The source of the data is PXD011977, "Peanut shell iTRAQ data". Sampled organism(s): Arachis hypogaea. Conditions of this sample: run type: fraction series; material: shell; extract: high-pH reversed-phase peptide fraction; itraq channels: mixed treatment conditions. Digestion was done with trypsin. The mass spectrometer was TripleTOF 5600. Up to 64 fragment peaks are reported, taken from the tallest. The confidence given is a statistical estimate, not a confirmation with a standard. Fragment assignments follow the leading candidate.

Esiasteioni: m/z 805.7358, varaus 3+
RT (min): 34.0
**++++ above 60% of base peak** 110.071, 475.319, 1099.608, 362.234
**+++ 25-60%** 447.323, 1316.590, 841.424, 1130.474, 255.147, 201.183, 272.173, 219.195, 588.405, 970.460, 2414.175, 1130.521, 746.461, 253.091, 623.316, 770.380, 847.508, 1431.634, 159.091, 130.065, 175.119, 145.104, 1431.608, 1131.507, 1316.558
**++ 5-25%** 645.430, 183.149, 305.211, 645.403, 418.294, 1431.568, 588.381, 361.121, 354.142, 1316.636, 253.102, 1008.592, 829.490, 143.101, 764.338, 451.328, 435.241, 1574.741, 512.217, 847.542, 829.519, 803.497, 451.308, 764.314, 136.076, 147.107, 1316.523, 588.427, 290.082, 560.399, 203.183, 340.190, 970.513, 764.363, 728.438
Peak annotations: 110.07 (immonium H), 475.32 (b2), 1099.61 (b8), 362.23 (b1), 447.32 (a2), 841.42 (y7), 1130.47 (y9), 255.15 (y2-NH3), 272.17 (y2), 588.41 (b3), 970.46 (y8), 746.46 (b5), 253.09 (internal HD), 623.32 (y5), 770.38 (y6), 847.51 (b6), 159.09 (immonium W), 175.12 (y1), 1431.61 (y11), 1316.56 (y10), 645.43 (b4), 305.21 (cleaved tag), 361.12 (internal C(cam)EA), 354.14 (internal THD), 435.24 (y3), 1574.74 (b11), 829.52 (b6-H2O), 136.08 (immonium Y), 290.08 (internal C(cam)E), 560.40 (a3)
Top candidate: (itraq8)-GLIGTTHDWC(cam)EAFSTYPR
P(correct): 0.99
Close rivals: none close
Modifications: an iTRAQ 8-plex tag on the N-terminus and carbamidomethylation on C10 | Matched intensity: 60% | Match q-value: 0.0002 | Precursor neutral mass: 2414.186 Da | Residues the ladder does not order: S14-T15